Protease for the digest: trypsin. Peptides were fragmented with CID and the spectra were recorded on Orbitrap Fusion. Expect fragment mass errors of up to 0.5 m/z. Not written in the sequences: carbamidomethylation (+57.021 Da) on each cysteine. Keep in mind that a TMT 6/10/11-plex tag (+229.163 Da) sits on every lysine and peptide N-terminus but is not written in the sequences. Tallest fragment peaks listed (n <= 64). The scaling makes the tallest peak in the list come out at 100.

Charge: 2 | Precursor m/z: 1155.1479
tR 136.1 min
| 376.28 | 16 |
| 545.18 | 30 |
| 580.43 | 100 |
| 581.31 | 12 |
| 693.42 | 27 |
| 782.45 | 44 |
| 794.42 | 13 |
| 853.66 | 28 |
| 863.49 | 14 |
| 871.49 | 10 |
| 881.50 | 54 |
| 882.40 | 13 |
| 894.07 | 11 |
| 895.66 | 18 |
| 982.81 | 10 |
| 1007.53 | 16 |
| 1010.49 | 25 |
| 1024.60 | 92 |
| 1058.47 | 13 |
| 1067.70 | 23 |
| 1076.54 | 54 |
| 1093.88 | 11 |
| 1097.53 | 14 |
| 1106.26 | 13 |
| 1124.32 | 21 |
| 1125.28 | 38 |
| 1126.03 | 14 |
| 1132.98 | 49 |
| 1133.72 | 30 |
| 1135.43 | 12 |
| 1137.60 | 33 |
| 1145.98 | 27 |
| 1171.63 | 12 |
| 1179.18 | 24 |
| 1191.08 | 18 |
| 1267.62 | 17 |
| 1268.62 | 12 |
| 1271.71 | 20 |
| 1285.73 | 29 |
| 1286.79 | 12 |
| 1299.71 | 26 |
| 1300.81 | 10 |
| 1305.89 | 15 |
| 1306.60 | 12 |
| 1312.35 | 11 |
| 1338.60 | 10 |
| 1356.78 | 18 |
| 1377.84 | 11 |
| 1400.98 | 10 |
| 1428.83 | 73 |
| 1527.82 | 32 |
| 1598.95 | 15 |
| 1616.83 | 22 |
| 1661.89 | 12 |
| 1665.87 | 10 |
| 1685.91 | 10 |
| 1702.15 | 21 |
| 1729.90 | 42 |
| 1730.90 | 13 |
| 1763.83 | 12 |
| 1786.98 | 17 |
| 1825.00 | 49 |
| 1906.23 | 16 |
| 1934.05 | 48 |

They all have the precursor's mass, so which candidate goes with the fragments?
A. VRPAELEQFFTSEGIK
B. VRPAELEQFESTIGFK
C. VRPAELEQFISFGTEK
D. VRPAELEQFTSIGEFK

Option: B; peptide: VRPAELEQFESTIGFK. Series b and y, matched ions: 13 for A, 19 for B, 10 for C and 13 for D.

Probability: 99%
Fragment assignments:
y1: 376.28
y3: 580.43
y4: 693.42
y5: 794.42
y6: 881.50
y7: 1010.49
y9: 1285.73
y11: 1527.82
y14: 1825.00
b5: 782.45
b6: 895.66
b7: 1024.60
b9: 1299.71
b10: 1428.83
b12: 1616.83
b13: 1729.90
b14: 1786.98
b14++: 894.07
b15: 1934.05
y6-H2O: 863.49
y9-H2O: 1267.62
b7-NH3: 1007.53
a9: 1271.71
precursor-H2O++: 1145.98
y3 13C: 581.31
y6 13C: 882.40
y9 13C: 1286.79
b9 13C: 1300.81
b13 13C: 1730.90